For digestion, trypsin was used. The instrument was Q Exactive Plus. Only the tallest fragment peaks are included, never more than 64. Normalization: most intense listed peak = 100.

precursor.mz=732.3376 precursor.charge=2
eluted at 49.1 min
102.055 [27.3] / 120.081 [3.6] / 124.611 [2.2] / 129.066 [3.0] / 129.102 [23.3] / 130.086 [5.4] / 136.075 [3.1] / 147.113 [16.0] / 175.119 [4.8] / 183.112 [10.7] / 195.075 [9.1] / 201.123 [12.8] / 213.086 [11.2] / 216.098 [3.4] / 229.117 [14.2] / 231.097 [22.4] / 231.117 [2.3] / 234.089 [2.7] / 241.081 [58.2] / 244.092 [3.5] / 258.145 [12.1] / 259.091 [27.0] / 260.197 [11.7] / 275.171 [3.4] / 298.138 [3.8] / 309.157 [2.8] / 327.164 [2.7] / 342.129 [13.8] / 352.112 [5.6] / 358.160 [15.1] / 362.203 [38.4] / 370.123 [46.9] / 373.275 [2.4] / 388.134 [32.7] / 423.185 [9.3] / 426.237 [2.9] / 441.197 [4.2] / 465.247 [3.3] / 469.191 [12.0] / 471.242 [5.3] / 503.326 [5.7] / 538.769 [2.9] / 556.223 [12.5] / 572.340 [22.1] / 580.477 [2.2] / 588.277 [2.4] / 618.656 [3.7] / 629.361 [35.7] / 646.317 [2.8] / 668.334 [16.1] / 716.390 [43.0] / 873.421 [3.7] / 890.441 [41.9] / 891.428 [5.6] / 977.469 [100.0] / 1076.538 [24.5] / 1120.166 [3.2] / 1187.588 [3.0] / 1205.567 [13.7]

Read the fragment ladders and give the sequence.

The neutral mass is 1462.661 Da for the 2+ precursor at m/z 732.3376.

y series read C-terminus first; origin at water plus a proton (19.018):
y1 147.113: +128.095 = K
y2 275.171: +128.058 = Q
y3 362.203: +87.032 = S
y5 572.340: +210.137 = a gap, perhaps L/I + P
y6 629.361: +57.021 = G
y7 716.390: +87.029 = S
y? 890.441: +174.051 = a gap consistent with S + S
y? 977.469: +87.028 = S
y? 1076.538: +99.069 = V
y? 1205.567: +129.029 = E
Going from the last y ion to the whole peptide (MH+): 258.10 = a gap consistent with E + E

Start at 1.007 (a proton) and follow the b series from the N-terminus:
b2 259.091: +258.084 = a gap consistent with E + E
b3 388.134: +129.043 = E

Sequence with mass gaps: [gap 258.084]EVS[gap 174.051]SG[gap 210.137]SQK.

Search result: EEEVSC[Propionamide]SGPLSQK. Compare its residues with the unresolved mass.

258.084: EE, 258.085 by calculation
174.051: C[Propionamide], 174.046 by calculation
210.137: PL, 210.137 by calculation
Calculated mass 1462.661 Da; observed 1462.661 Da.

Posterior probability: 90%
Peak annotations:
a1 102.06
y1-H2O 129.10
y1-NH3 130.09
y1 147.11
LS-H2O internal 183.11
LS internal 201.12
SQ internal 216.10
EV internal 229.12
a2 231.10
b2-H2O 241.08
y2-NH3 258.15
b2 259.09
y2 275.17
EEV internal 358.16
y3 362.20
b3-H2O 370.12
b3 388.13
PLSQ internal 426.24
b4-H2O 469.19
y10++ 538.77
b5-H2O 556.22
y5 572.34
y6 629.36
y7 716.39
y8-NH3 873.42
y8 890.44
y9 977.47
y10 1076.54
y11 1205.57